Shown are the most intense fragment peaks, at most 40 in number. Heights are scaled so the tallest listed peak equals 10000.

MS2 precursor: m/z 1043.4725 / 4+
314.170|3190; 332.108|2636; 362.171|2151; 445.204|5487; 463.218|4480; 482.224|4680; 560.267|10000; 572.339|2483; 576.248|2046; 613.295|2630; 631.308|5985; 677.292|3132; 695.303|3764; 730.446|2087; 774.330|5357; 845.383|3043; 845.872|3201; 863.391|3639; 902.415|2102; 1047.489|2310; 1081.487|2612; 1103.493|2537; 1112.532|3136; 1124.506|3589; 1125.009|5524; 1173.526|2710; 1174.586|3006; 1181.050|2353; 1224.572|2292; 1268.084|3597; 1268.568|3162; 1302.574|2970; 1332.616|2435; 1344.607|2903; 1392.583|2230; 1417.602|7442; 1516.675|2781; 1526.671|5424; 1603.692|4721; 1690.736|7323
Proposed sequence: TMPTYTPAPPSAEYESSLSEDLLSSVDEENNEDEAKPK, good
Molecular formula: C177H272N42O72S
Cleavages seen: 16 of 37
Measured neutral mass: 4169.861 Da
Stretches of unproven order: T1-T6, P7-A8, P9-E13, S19-L22, E29-D33, E34-K38
Fragment matches:
314.170|3190 ?; 332.108|2636 int(SED); 362.171|2151 int(PTY); 445.204|5487 ?; 463.218|4480 int(PTYT); 482.224|4680 int(PPSAE); 560.267|10000 int(PTYTP); 572.339|2483 y5; 576.248|2046 b5-H2O; 613.295|2630 ?; 631.308|5985 int(PTYTPA); 677.292|3132 b6-H2O; 695.303|3764 b6; 730.446|2087 ?; 774.330|5357 ?; 845.383|3043 b8-H2O; 845.872|3201 y15^2; 863.391|3639 b8; 902.415|2102 y16^2; 1047.489|2310 ?; 1081.487|2612 ?; 1103.493|2537 y30^3; 1112.532|3136 ?; 1124.506|3589 y20^2; 1125.009|5524 y20^2 iso1; 1173.526|2710 y10; 1174.586|3006 ?; 1181.050|2353 y21^2; 1224.572|2292 y22^2; 1268.084|3597 y23^2; 1268.568|3162 ?; 1302.574|2970 y11; 1332.616|2435 y24^2; 1344.607|2903 b13; 1392.583|2230 ?; 1417.602|7442 y12; 1516.675|2781 y13; 1526.671|5424 ?; 1603.692|4721 y14; 1690.736|7323 y15

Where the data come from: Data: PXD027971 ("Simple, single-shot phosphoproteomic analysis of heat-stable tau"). The study's record names Macaca mulatta and Rattus norvegicus. Sample conditions: material: dorsolateral prefrontal cortex; time: 25.3 years of age; age group: aged; extract: heat-stable fraction, total lysate (unenriched). The proteins had been digested by trypsin. Instrument for these spectra: Q Exactive.